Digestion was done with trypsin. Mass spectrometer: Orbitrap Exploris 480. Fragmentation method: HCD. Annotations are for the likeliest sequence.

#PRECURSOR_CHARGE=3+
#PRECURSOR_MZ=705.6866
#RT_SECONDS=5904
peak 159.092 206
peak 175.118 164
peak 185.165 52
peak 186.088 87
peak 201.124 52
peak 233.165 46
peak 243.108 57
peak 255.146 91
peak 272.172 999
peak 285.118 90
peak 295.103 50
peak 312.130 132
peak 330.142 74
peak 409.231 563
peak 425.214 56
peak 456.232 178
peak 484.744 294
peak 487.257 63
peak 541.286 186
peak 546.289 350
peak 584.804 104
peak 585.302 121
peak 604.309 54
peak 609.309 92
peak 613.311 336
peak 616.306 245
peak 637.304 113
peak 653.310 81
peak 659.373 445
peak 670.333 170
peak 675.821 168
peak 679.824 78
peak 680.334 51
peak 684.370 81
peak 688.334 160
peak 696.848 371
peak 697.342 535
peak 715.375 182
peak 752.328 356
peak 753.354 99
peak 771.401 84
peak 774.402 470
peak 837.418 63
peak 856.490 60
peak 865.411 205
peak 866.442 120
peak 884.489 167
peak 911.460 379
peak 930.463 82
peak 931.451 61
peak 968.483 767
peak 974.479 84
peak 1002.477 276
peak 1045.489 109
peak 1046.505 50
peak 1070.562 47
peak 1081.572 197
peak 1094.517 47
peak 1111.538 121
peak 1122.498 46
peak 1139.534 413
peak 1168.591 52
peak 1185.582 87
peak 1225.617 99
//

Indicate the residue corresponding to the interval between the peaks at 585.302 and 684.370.
The residue matching the gap of 99.068 is valine (V), residue mass 99.068.

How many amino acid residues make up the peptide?
Peptide length = 18 residues.

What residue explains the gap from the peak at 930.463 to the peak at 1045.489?
That is a gap of 115.026, so it matches aspartate (D) (residue mass 115.027).

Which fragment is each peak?
272.172: y2 +RP | 487.257: y4 +QS | 616.306: y5 +E | 715.375: y6 +V | 930.463: y8 +SQ | 1045.489: y9 +D | 585.302: b5 | 684.370: b6 +V | 771.401: b7 +S | 884.489: b8 +L | 1070.562: b9 +W | 1185.582: b10 +D | 255.146: y2-17 | 856.490: a8 | 159.092: imm W

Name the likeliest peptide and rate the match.
EADRLVSLWDSQVEQSRP
Confidence: confident, 99%

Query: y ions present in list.
y2, y4, y5, y6, y8 and y9.

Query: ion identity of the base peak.
The signal at m/z 272.172 corresponds to y2, namely the last 2 residues (RP), charge 1+.